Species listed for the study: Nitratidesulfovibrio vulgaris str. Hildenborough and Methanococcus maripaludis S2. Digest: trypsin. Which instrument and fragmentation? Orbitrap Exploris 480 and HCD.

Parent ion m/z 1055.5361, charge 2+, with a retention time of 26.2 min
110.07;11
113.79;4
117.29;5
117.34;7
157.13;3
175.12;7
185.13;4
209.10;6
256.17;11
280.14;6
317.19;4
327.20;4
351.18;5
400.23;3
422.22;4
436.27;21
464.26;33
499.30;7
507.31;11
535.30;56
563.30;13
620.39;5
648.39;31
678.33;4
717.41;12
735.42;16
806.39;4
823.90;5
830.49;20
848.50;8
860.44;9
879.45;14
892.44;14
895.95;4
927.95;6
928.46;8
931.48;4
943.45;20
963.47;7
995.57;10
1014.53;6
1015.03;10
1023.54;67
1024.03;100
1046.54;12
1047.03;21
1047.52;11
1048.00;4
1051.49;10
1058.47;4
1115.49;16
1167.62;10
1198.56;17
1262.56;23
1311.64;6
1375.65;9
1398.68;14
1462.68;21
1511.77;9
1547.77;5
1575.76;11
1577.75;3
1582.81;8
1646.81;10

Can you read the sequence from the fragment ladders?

The neutral mass of the precursor (m/z 1055.5361, 2+) is 2109.058 Da.

Stepping through the y ions from the C-terminus, beginning from water plus a proton (19.018):
y1 175.12: +156.10 = R
y3 317.19: +142.07 = maybe A + A
y5 563.30: +246.11 = a gap (could be M(+15.99) + V, in either order)
y6 678.33: +115.03 = D
y7 806.39: +128.06 = Q
y8 943.45: +137.06 = H
y9 1058.47: +115.02 = D
y10 1115.49: +57.02 = G
y11 1262.56: +147.07 = F
y12 1375.65: +113.09 = L/I
y13 1462.68: +87.03 = S
y14 1575.76: +113.08 = L/I
From the end of the y ladder to the whole peptide (MH+): 534.30 = a stretch of undetermined residues

From a start of one proton (1.007), the b ions read from the N-terminal end:
b2 185.13: +184.12 = a gap (could be A + L/I, in either order)
b3 256.17: +71.04 = A
b4 327.20: +71.03 = A
b5 464.26: +137.06 = H
b6 535.30: +71.04 = A
b7 648.39: +113.09 = L/I
b8 735.42: +87.03 = S
b9 848.50: +113.08 = L/I
b10 995.57: +147.07 = F
b12 1167.62: +172.05 = a gap (could be D + G, in either order)
b? 1547.77: +380.15 = a stretch of undetermined residues

Partial sequence: (184.12 Da)AAHALSLFGDHQD(246.11 Da)(142.07 Da)R. L is written for L/I.

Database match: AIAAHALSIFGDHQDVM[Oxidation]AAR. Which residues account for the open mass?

AI accounts for the 184.12 gap (calc. 184.121).
VM[Oxidation] accounts for the 246.11 gap (calc. 246.104).
AA accounts for the 142.07 gap (calc. 142.074).
The peptide's calculated mass is 2109.043 Da.

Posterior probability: 99%
Identified fragments:
  175.12 y1
  317.19 y3
  563.30 y5
  678.33 y6
  806.39 y7
  943.45 y8
  1058.47 y9
  1115.49 y10
  1262.56 y11
  1375.65 y12
  1462.68 y13
  1575.76 y14
  892.44 y16^2+
  927.95 y17^2+
  963.47 y18^2+
  185.13 b2
  256.17 b3
  327.20 b4
  464.26 b5
  535.30 b6
  648.39 b7
  735.42 b8
  848.50 b9
  995.57 b10
  1167.62 b12
  1547.77 b15
  400.23 y4-CH4SO
  499.30 y5-CH4SO
  879.45 y8-CH4SO
  1051.49 y10-CH4SO
  1198.56 y11-CH4SO
  1311.64 y12-CH4SO
  1398.68 y13-CH4SO
  1511.77 y14-CH4SO
  1582.81 y15-CH4SO
  860.44 y16-CH4SO^2+
  895.95 y17-CH4SO^2+
  931.48 y18-CH4SO^2+
  717.41 b8-H2O
  830.49 b9-H2O
  157.13 a2
  436.27 a5
  507.31 a6
  620.39 a7
  1023.54 prec-CH4SO^2+
  1046.54 prec-H2O^2+
  1047.03 prec-NH3^2+
  209.10 int AH
  280.14 int AAH
  351.18 int AAHA
  110.07 immonium H
  928.46 y17^2+ iso1
  1024.03 prec-CH4SO^2+ iso1